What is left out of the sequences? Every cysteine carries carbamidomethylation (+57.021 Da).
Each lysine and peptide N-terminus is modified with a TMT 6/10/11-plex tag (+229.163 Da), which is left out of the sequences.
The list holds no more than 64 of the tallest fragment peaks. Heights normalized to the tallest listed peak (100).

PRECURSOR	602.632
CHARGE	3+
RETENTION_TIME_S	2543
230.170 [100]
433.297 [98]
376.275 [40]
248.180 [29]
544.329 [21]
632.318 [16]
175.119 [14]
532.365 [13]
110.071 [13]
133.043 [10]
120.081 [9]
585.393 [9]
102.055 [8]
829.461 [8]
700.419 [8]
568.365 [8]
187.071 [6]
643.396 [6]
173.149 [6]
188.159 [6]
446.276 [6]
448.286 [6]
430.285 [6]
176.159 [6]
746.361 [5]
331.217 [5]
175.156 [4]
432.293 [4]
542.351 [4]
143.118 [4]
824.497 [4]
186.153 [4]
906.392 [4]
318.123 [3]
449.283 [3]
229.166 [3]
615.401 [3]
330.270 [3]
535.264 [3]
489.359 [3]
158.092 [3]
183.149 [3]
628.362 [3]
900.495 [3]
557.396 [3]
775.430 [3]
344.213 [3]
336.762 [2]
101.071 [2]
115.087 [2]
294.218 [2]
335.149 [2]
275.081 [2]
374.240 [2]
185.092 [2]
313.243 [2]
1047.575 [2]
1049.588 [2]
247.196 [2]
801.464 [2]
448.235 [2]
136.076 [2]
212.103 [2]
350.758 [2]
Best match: TVNVGEACNPSLCR
Certainty: 99%
Lower-ranked matches: none found
Elemental formula: C70[13C]4H125N22[15N]O25S2; Calculated monoisotopic mass: 1804.8763 Da; Matched intensity: 41%; Bond coverage: 13 of 13; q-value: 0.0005; Taxon: Oreochromis niloticus; Measured neutral mass: 1804.874 Da; Specificity: one end was not made by the enzyme; Order not fixed by the main ion series: none
Fragment annotation: 230.170 intact tag, 544.329 b3, 632.318 y5, 175.119 y1, 133.043 Imm-C(cam), 102.055 Imm-E, 829.461 b6, 700.419 b5, 643.396 b4, 430.285 b2, 746.361 y6, 331.217 b1, 906.392 y7, 318.123 y2-17, 615.401 a4, 535.264 y4, 158.092 y1-17, 900.495 b7, 335.149 y2, 801.464 a6, 448.235 y3

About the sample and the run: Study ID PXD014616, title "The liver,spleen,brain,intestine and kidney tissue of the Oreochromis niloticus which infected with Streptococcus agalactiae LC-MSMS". The sample originates from Oreochromis niloticus niloticus. Sample details: fraction: 10. Digest: trypsin. The measurements used Q Exactive as the mass spectrometer and HCD for fragmentation.